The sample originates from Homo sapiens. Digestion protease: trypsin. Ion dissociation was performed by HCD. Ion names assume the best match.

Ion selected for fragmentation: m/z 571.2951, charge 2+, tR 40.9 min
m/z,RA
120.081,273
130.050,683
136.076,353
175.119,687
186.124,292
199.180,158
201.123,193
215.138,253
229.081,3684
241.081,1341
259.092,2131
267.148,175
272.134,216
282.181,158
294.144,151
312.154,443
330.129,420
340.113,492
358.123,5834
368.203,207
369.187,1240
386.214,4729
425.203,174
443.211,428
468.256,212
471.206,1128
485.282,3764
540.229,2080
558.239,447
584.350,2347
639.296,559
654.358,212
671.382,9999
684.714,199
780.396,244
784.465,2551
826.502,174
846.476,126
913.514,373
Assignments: 671.382 (y6) | 358.123 (b3) | 386.214 (y3) | 485.282 (y4) | 229.081 (b2) | 784.465 (y7) | 584.350 (y5) | 259.092 (int. EE) | 540.229 (b5-H2O) | 241.081 (int. EE-H2O) | 369.187 (y3-NH3) | 471.206 (b4) | 175.119 (y1) | 639.296 (b6-H2O) | 340.113 (b3-H2O) | 558.239 (b5) | 443.211 (a4) | 330.129 (a3) | 913.514 (y8) | 272.134 (y2-NH3) | 468.256 (y4-NH3) | 654.358 (y6-NH3) | 368.203 (y3-H2O) | 201.123 (int. IS)
Peptide: [+42.0106]-GEEISVVPNR, almost certain, 99%
Modified residues: acetylation on the N-terminus | Chemical formula: C48H80N14O18 | Matched intensity: 92% | Backbone bonds with an ion: 7 of 9 | Neutral mass: 1140.576 Da | Residues the ladder does not order: G1-E2, P8-N9